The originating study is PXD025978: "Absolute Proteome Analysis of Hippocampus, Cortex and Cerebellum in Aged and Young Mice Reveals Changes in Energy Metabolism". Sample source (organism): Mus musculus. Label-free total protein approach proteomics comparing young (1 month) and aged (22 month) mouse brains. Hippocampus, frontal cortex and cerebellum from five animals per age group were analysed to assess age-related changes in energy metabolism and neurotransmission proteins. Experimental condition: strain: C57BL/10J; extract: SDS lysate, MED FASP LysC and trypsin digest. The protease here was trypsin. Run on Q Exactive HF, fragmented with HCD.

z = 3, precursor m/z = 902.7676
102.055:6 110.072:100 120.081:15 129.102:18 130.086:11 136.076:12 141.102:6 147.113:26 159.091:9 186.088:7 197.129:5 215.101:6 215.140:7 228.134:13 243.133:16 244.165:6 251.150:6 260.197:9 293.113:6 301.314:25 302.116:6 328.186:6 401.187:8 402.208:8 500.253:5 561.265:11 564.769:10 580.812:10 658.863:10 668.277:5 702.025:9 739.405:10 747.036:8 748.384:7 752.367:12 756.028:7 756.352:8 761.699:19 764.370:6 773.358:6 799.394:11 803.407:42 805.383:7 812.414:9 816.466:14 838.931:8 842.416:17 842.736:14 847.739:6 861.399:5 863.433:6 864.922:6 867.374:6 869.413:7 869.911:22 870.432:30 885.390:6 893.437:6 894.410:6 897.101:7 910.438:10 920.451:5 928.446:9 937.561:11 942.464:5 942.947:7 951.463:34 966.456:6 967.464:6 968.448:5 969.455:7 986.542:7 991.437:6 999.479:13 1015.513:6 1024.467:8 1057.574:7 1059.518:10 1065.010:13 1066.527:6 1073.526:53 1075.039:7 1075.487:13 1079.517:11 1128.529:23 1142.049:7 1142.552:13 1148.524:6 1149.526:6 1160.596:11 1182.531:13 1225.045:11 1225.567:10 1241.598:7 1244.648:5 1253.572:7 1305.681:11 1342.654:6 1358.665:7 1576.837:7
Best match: NLRLATFPTTENHQDYPFHIEY
Conf.: 90%
Modifications: none | Chemical formula: C124H176N32O37 | Monoisotopic mass: 2705.2874 Da | Share of listed intensity explained: 35% | Bond coverage: 9 of 21 | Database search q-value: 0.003 | Order not fixed by the main ion series: N1-L2, R3-F7, P8-E11, N12-H13, P17-F18, I20-Y22
Marked peaks:
- imm(H), 110.072
- b18^2, 1073.526
- b14-H2O^2, 803.407
- b16^2, 951.463
- imm(F), 120.081
- b7, 816.466
- b18-NH3^2, 1065.010
- b19^2 13C, 1142.552
- b2, 228.134
- imm(Y), 136.076
- y4, 561.265
- b14^2, 812.414
- b16-NH3^2, 942.947
- b13^2, 748.384
- precursor-NH3^3, 897.101
- b19^2, 1142.049
- y6, 805.383
- imm(E), 102.055
- y2-H2O, 293.113
- b11, 1244.648
- y7, 968.448
- b16-H2O^2, 942.464
- b15-NH3^2, 861.399
Another precursor seems to contribute: AYHEQLSVAEITNACFEPANQM(ox)VK/3 at m/z 903.76, with y1 147.113, b8 928.446, y9 1079.517, b10 1128.529, y10 1182.531, b12 1342.654